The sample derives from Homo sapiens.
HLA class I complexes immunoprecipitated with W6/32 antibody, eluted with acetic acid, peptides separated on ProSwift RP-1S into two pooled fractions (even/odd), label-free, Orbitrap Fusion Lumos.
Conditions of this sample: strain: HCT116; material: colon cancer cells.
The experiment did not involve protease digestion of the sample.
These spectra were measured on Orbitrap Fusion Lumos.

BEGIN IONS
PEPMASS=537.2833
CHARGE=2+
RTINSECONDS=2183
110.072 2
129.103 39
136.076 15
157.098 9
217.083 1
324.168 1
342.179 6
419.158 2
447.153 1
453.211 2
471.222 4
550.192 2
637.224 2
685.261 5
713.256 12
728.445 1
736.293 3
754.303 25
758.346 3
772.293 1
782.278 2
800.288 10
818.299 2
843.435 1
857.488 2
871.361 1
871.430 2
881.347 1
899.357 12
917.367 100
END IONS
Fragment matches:
m/z 217.083: b2
m/z 728.445: y6
m/z 758.346: b6
m/z 843.435: a7
m/z 857.488: y7
m/z 871.430: b7
Likeliest peptide: SEEQQRIIA - high
Monoisotopic mass: 1072.5513 Da
Error: +0.7 ppm
Explained intensity: 4%
Cleavages seen: 4 of 8
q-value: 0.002